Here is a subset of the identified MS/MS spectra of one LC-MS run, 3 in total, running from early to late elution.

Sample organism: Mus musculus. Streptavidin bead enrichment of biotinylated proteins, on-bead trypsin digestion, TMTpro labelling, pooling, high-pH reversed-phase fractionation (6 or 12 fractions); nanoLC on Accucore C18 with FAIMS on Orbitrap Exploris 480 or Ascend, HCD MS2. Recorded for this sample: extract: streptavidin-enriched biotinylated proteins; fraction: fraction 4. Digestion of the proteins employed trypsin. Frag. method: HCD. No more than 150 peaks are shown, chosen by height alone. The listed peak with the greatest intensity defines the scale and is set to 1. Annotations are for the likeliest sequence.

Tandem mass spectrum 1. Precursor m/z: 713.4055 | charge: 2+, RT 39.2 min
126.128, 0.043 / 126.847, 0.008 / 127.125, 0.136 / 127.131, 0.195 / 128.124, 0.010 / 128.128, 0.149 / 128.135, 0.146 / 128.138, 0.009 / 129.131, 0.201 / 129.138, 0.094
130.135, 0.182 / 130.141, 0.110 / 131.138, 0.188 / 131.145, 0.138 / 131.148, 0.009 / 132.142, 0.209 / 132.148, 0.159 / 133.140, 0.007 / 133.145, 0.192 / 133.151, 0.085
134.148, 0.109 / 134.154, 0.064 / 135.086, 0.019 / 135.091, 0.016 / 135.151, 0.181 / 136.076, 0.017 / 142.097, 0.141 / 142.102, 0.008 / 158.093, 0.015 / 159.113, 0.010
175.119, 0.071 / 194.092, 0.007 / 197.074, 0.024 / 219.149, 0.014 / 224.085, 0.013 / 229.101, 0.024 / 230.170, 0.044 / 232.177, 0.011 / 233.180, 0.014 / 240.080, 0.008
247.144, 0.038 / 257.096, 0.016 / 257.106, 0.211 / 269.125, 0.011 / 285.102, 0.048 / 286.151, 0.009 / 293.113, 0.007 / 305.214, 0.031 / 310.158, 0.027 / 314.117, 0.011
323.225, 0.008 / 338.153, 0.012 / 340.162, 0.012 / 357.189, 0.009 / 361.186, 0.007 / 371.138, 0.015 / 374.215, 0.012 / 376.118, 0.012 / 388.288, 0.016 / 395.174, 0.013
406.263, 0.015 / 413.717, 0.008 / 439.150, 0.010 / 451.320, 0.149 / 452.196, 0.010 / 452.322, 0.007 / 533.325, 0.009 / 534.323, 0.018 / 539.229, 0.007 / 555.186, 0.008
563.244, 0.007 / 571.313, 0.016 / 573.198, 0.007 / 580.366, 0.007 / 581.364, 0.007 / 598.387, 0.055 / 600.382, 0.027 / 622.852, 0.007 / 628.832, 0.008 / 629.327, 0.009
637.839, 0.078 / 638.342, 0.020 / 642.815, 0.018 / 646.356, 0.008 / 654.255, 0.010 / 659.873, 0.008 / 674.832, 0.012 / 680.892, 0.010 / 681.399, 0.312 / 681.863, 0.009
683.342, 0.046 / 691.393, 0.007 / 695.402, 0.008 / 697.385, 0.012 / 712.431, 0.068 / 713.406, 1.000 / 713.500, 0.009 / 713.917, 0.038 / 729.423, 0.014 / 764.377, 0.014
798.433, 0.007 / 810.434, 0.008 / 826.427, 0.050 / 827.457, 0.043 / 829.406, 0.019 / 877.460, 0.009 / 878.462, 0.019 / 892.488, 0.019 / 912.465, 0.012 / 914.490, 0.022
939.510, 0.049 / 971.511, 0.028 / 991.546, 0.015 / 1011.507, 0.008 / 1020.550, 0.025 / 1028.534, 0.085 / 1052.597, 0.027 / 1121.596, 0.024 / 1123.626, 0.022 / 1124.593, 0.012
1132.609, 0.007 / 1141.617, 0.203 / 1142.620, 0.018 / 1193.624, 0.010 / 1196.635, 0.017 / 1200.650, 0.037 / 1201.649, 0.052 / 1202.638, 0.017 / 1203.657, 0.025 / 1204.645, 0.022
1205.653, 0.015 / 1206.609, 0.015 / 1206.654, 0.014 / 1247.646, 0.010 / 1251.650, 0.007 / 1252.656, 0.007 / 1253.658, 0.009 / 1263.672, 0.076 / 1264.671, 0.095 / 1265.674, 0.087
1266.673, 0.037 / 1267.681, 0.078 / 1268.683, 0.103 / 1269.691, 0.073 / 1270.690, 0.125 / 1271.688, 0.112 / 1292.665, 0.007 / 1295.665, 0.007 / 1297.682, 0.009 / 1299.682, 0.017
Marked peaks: 126.128 -> reporter ion | 127.125 -> reporter ion | 127.131 -> reporter ion | 128.124 -> reporter ion | 128.128 -> reporter ion | 128.135 -> reporter ion | 128.138 -> reporter ion | 129.131 -> reporter ion | 129.138 -> reporter ion | 130.135 -> reporter ion | 130.141 -> reporter ion | 131.138 -> reporter ion | 131.145 -> reporter ion | 131.148 -> reporter ion | 132.142 -> reporter ion | 132.148 -> reporter ion | 133.140 -> reporter ion | 133.145 -> reporter ion | 133.151 -> reporter ion | 134.148 -> reporter ion | 134.154 -> reporter ion | 135.151 -> reporter ion | 136.076 -> Y immonium | 158.093 -> y1-17 | 175.119 -> y1 | 286.151 -> y2-17 | 305.214 -> tag ion | 357.189 -> y3-17 | 374.215 -> y3 | 406.263 -> b1 | 534.323 -> b2 | 600.382 -> y5 | 697.385 -> b3 | 713.406 -> precursor^2 | 729.423 -> y6 | 798.433 -> a4 | 826.427 -> b4 | 892.488 -> y7 | 939.510 -> b5 | 1020.550 -> y8 | 1052.597 -> b6 | 1123.626 -> b7
Best match: [TMTpro]-TQYELIAQR (0.90)
Elemental formula: C57[13C]7H105N15[15N]2O19
Monoisotopic mass: 1424.7948 Da
Cleavages seen: 8 of 8
Precursor neutral mass: 1424.796 Da

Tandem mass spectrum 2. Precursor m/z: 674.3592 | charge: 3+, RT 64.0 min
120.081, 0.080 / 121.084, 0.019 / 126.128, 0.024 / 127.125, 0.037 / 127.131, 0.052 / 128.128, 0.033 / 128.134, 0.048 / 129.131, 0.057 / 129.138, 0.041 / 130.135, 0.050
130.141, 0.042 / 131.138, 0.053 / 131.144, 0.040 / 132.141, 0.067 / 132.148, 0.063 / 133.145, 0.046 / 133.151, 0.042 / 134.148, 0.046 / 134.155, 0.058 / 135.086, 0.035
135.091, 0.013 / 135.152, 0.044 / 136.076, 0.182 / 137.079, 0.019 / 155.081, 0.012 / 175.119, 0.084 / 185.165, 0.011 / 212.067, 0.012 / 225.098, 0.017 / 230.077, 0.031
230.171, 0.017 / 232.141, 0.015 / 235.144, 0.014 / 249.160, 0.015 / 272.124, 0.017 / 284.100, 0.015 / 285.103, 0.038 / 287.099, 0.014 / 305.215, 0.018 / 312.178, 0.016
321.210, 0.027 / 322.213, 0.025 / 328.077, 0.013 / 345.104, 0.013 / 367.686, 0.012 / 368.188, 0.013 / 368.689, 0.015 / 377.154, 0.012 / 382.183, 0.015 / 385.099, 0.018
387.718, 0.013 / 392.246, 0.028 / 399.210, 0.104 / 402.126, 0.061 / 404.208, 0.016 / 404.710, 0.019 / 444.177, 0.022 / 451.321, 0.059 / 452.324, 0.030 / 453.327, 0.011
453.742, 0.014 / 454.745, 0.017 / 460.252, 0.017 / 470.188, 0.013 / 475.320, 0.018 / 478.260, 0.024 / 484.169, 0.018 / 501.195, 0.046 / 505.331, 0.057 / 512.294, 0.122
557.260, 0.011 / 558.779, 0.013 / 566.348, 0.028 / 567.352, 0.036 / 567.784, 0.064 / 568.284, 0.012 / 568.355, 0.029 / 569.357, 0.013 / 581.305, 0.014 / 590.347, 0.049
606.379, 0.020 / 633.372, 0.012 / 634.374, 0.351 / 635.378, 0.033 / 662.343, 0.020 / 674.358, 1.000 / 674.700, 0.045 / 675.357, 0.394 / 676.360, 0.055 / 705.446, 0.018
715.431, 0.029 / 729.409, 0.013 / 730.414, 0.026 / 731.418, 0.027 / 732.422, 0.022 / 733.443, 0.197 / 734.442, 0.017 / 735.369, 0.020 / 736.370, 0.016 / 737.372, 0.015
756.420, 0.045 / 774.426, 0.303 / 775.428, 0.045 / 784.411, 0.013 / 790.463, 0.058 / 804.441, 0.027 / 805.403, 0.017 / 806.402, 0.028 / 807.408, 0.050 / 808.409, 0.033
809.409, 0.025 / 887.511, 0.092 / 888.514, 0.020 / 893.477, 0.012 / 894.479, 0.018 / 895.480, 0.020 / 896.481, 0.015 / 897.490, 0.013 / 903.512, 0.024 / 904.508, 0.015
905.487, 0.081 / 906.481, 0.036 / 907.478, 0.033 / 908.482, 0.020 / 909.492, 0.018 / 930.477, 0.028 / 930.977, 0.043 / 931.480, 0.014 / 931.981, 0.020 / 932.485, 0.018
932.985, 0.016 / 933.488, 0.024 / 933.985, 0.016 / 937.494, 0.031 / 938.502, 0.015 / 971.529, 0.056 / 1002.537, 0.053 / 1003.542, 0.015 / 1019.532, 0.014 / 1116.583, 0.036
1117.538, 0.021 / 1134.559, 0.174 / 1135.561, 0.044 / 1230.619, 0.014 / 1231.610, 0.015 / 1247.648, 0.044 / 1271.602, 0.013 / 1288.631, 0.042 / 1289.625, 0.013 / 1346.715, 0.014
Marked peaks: 126.128 -> reporter ion | 127.125 -> reporter ion | 127.131 -> reporter ion | 128.128 -> reporter ion | 128.134 -> reporter ion | 129.131 -> reporter ion | 129.138 -> reporter ion | 130.135 -> reporter ion | 130.141 -> reporter ion | 131.138 -> reporter ion | 131.144 -> reporter ion | 132.141 -> reporter ion | 132.148 -> reporter ion | 133.145 -> reporter ion | 133.151 -> reporter ion | 134.148 -> reporter ion | 134.155 -> reporter ion | 135.152 -> reporter ion | 136.076 -> Y immonium | 137.079 -> Y immonium isotope | 175.119 -> y1 | 225.098 -> internal SH | 230.077 -> internal DN | 272.124 -> internal VGD | 287.099 -> internal GDN | 305.215 -> tag ion | 312.178 -> y2 | 345.104 -> internal DND | 382.183 -> y3-17 | 387.718 -> y6^2 | 392.246 -> b1 | 399.210 -> y3 | 402.126 -> internal GDND | 505.331 -> b2 | 512.294 -> y4 | 606.379 -> a3 | 634.374 -> b3 | 635.378 -> b3 isotope | 674.358 -> precursor^3 | 705.446 -> a4 | 715.431 -> b4-18 | 733.443 -> b4 | 734.442 -> b4 isotope | 756.420 -> y6-18 | 774.426 -> y6 | 775.428 -> y6 isotope | 790.463 -> b5 | 887.511 -> y7 | 888.514 -> y7 isotope | 905.487 -> b6 | 1002.537 -> y8 | 1003.542 -> y8 isotope | 1019.532 -> b7 | 1116.583 -> y9 | 1117.538 -> b8-17 | 1134.559 -> b8 | 1135.561 -> b8 isotope | 1230.619 -> b9-17 | 1231.610 -> y10 | 1247.648 -> b9 | 1271.602 -> y11-17 | 1288.631 -> y11 | 1289.625 -> y11 isotope | 1346.715 -> b10
Best match: [TMTpro]-SLEVGDNDLVYISHR (0.99)
Elemental formula: C82[13C]7H142N22[15N]2O29
Monoisotopic mass: 2020.0550 Da
Cleavages seen: 14 of 14
Precursor neutral mass: 2020.056 Da

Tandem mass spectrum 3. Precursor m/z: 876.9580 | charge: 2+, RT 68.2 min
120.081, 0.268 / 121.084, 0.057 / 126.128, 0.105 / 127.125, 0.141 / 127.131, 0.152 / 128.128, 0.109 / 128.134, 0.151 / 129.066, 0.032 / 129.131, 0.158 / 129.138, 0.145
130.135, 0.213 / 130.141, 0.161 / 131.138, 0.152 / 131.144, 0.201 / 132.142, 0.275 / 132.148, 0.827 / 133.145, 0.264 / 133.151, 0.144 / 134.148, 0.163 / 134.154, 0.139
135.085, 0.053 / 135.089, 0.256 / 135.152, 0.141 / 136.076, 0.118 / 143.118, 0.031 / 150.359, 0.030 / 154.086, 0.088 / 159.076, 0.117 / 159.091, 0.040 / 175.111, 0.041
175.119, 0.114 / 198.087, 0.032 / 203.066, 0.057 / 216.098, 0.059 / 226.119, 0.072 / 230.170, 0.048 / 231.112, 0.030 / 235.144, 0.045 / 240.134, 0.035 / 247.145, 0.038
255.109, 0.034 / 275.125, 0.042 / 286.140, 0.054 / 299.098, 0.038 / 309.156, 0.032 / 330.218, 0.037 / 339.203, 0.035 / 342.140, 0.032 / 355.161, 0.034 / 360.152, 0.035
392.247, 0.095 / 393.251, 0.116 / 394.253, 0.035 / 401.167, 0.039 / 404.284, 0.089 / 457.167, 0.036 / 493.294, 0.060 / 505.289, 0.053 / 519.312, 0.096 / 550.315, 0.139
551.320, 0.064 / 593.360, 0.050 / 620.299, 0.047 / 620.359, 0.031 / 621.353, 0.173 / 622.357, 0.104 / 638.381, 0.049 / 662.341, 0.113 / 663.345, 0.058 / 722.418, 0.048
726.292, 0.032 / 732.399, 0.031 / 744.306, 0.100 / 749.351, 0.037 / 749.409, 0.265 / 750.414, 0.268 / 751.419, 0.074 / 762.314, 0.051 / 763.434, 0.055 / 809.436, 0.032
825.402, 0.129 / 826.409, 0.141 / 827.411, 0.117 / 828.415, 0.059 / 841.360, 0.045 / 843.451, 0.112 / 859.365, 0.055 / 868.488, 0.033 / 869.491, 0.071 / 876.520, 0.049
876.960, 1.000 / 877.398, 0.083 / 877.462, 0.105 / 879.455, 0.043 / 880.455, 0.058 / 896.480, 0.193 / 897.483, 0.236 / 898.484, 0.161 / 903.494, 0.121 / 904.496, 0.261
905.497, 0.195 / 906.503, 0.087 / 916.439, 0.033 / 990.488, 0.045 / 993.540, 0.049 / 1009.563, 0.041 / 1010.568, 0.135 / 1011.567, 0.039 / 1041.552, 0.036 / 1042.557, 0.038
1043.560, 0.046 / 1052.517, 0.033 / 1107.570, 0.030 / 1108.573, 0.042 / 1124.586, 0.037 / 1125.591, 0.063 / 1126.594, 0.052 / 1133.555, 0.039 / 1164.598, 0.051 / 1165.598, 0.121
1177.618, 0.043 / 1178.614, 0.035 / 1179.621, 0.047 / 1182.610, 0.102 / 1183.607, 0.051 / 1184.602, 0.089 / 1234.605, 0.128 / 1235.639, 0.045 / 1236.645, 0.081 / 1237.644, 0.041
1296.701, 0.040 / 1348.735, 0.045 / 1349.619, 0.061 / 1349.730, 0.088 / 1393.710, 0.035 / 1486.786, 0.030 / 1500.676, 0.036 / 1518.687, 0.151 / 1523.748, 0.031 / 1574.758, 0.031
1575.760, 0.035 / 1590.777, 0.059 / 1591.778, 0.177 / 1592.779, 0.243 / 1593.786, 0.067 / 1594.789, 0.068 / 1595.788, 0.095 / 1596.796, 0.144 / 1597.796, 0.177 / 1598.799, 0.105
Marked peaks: 126.128 -> reporter ion | 127.125 -> reporter ion | 127.131 -> reporter ion | 128.128 -> reporter ion | 128.134 -> reporter ion | 129.131 -> reporter ion | 129.138 -> reporter ion | 130.135 -> reporter ion | 130.141 -> reporter ion | 131.138 -> reporter ion | 131.144 -> reporter ion | 132.142 -> reporter ion | 132.148 -> reporter ion | 133.145 -> reporter ion | 133.151 -> reporter ion | 134.148 -> reporter ion | 134.154 -> reporter ion | 135.152 -> reporter ion | 175.119 -> y1 | 404.284 -> b1 | 519.312 -> b2 | 620.299 -> y5 | 749.351 -> y6 | 763.434 -> b4 | 876.960 -> precursor^2 | 877.462 -> precursor^2 isotope | 990.488 -> y9 | 1234.605 -> y11 | 1349.619 -> y12
Best match: [TMTpro]-VDMLLGAETQSER (0.90)
Elemental formula: C67[13C]7H126N18[15N]2O26S
Monoisotopic mass: 1751.9048 Da
Cleavages seen: 6 of 12
Taxon: Mus musculus
Precursor neutral mass: 1751.901 Da